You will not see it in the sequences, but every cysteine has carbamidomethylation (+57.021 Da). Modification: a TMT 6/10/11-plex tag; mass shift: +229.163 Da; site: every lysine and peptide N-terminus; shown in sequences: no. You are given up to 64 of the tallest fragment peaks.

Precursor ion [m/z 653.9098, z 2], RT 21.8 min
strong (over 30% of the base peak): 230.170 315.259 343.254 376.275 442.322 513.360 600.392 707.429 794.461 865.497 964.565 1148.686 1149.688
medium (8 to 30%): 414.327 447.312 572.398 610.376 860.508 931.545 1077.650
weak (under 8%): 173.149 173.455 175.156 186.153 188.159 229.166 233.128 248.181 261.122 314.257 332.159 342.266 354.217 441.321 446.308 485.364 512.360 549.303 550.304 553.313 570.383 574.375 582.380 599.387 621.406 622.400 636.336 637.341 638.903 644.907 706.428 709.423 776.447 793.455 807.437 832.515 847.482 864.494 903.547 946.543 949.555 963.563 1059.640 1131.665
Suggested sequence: IVASPYAK (prob. 0.99)
Mods: only the fixed ones
Elemental formula: C56[13C]8H105N11[15N]2O15
Mass error: -0.9 ppm
Backbone bonds with an ion: 7 of 7
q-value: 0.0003
Precursor neutral mass: 1305.805 Da
Stretches of unproven order: none
Ion assignments: {"230.170": "tag ion", "233.128": "int. PY-CO", "261.122": "int. PY", "315.259": "a(1)", "332.159": "int. PYA", "343.254": "b(1)", "354.217": "y(4)++", "376.275": "y(1)", "414.327": "a(2)", "442.322": "b(2)", "447.312": "y(2)", "485.364": "a(3)", "513.360": "b(3)", "572.398": "a(4)", "582.380": "b(4)-H2O", "600.392": "b(4)", "610.376": "y(3)", "644.907": "parent-H2O++", "707.429": "y(4)", "776.447": "y(5)-H2O", "794.461": "y(5)", "832.515": "a(6)", "847.482": "y(6)-H2O", "860.508": "b(6)", "865.497": "y(6)", "903.547": "a(7)", "931.545": "b(7)", "964.565": "y(7)"}

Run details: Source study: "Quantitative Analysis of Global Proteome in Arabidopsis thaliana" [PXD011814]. Derived from Arabidopsis thaliana. Recorded for this sample: material: seedling. The proteins were cleaved with trypsin. Instrument used: Q Exactive. Fragmentation used: HCD.